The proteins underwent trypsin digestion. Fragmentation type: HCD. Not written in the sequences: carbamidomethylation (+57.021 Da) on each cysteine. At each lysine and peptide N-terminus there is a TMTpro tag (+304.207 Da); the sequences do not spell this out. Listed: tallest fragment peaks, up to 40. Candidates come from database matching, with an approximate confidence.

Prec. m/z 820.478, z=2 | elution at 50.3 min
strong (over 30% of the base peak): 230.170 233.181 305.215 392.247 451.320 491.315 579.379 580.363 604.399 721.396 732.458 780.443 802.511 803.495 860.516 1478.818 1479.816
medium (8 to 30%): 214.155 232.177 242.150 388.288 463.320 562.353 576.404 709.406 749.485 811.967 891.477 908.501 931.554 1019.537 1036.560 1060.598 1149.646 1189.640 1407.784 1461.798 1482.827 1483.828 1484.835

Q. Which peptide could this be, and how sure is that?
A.
* SVIQQAEEK 99%

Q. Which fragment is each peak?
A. 214.155 int(IQ-CO); 242.150 int(IQ); 305.215 cleaved tag; 392.247 b1; 451.320 y1; 463.320 a2; 491.315 b2; 562.353 y2-H2O; 576.404 a3; 580.363 y2; 604.399 b3; 709.406 y3; 732.458 b4; 780.443 y4; 811.967 p-NH3^2+; 860.516 b5; 891.477 y5-NH3; 908.501 y5; 931.554 b6; 1019.537 y6-NH3; 1036.560 y6; 1060.598 b7; 1149.646 y7; 1189.640 b8